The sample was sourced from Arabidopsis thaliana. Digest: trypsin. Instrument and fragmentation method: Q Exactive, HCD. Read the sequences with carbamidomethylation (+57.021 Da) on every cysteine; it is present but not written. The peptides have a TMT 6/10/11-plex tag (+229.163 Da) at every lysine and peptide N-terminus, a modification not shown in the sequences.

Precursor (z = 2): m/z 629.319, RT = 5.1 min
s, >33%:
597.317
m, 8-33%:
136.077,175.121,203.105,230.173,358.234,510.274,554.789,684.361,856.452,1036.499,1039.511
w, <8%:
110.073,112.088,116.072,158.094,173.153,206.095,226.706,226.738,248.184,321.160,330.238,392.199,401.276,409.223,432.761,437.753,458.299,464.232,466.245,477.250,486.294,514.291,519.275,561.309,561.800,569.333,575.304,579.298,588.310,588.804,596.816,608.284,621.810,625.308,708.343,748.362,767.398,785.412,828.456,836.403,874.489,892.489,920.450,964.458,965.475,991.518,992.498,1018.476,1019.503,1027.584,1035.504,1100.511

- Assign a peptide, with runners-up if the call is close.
  QQM(+15.99)DTAYR (prob. 99%)

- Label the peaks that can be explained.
  597.317 p-CH4SO^2
510.274 y4
175.121 y1
684.361 b4-CH4SO
136.077 Y immonium
230.173 whole tag
358.234 b1
856.452 b6-CH4SO
321.160 y2-NH3
330.238 a1
458.299 a2
158.094 y1-NH3
1019.503 b7-CH4SO
785.412 b5-CH4SO
486.294 b2
409.223 y3
836.403 y7-CH4SO
708.343 y6-CH4SO
625.308 y5
748.362 b4
112.088 R-NH3 immonium
569.333 b3-CH4SO
920.450 b6
392.199 y3-NH3
608.284 y5-NH3

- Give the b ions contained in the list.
  b1, b2, b4 and b6.

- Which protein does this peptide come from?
  CLIP-associated protein (CLASP, Q8RWY6), residues 729 to 736 (not unique: other genes encoding it, 2).

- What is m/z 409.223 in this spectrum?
  The peak at m/z 409.223 comes from y3, that is, the last 3 residues (AYR), charge 1+.